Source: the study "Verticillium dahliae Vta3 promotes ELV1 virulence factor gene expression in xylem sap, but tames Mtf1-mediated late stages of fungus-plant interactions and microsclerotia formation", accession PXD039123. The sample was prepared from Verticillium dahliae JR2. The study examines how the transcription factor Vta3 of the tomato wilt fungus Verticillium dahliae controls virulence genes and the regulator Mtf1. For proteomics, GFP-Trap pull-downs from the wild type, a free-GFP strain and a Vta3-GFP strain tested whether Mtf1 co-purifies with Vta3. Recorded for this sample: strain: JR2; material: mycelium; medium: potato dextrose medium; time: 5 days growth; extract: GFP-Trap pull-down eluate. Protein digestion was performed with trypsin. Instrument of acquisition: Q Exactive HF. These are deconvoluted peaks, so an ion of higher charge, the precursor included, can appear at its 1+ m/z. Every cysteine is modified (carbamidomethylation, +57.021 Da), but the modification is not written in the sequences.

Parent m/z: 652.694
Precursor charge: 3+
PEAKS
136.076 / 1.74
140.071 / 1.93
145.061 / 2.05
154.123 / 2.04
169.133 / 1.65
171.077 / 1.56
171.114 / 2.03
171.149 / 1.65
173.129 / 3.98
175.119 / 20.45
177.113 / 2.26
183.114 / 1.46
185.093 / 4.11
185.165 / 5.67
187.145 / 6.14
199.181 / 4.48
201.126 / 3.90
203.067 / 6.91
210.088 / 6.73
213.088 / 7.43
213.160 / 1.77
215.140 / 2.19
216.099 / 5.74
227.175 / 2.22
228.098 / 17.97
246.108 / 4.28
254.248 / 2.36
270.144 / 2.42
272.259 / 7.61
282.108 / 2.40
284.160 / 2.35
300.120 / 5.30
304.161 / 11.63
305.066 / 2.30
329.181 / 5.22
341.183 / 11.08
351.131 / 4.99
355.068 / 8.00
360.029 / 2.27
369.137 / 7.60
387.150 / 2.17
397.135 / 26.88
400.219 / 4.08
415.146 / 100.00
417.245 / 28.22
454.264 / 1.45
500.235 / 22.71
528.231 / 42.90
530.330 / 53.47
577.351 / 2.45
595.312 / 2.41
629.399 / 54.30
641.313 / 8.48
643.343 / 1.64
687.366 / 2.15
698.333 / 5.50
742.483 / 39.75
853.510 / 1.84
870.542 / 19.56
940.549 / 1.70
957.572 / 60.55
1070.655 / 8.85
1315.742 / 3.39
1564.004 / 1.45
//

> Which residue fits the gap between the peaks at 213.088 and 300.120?
Gap of 87.032 observed, consistent with residue mass 87.032 for serine (S).

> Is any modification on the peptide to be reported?
Yes, the peptide is modified: cyclisation to pyroglutamate on the N-terminus.

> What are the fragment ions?
145.061 internal GS | 171.114 internal IG | 173.129 internal LS-CO | 175.119 y1 | 183.114 internal LS-H2O | 185.093 a2 | 185.165 internal LV-CO | 187.145 internal TL-CO | 199.181 internal LI-CO | 201.126 internal LS | 203.067 internal SD | 213.088 b2 | 213.160 internal LV | 215.140 internal TL | 216.099 internal SQ | 227.175 internal LI | 228.098 internal GST-H2O | 246.108 internal GST | 282.108 b3-H2O | 300.120 b3 | 304.161 y2 | 329.181 internal LSQ | 387.150 a4 | 397.135 b4-H2O | 400.219 y3-NH3 | 415.146 b4 | 417.245 y3 | 500.235 a5 | 528.231 b5 | 530.330 y4 | 577.351 y10-H2O++ | 629.399 y5 | 641.313 b6 | 698.333 b7 | 742.483 y6 | 853.510 y7-NH3 | 870.542 y7 | 940.549 y8-NH3 | 957.572 y8 | 1070.655 y9

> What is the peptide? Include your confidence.
(pyro)-QTSDLIGSTLSQLVILER
Reliability: very high, 99%
Competing matches: none

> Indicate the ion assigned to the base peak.
m/z 415.146 represents b4, namely the first 4 residues (QTSD), charge 1+.